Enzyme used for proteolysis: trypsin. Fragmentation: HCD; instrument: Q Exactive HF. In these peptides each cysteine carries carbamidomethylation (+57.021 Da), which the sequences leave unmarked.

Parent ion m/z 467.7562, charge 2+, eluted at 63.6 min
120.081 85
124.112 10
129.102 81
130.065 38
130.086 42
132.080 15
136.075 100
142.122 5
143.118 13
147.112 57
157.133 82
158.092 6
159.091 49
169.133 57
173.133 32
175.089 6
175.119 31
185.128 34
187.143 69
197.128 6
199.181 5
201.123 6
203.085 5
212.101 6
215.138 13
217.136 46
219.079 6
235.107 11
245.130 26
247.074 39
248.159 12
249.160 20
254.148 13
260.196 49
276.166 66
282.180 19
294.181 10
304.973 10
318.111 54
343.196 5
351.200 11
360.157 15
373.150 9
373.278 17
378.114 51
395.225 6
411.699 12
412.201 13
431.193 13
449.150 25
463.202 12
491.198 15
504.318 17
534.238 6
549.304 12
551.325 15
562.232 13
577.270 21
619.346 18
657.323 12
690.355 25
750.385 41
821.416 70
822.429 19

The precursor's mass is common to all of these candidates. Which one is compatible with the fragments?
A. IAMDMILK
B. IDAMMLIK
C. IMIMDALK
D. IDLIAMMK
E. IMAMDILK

Selected: A, IAMDMILK. The b and y ions that match come to 10 for A, 7 for B, 4 for C, 2 for D and 7 for E.

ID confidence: 0.99
Ion assignments: 129.102 is y1-18 | 130.086 is y1-17 | 147.112 is y1 | 157.133 is a2 | 185.128 is b2 | 260.196 is y2 | 318.111 is internal AMD | 360.157 is internal DMI | 373.278 is y3 | 378.114 is internal MDM | 431.193 is b4 | 449.150 is internal AMDM | 491.198 is internal MDMI | 504.318 is y4 | 534.238 is a5 | 562.232 is b5 | 619.346 is y5 | 750.385 is y6 | 821.416 is y7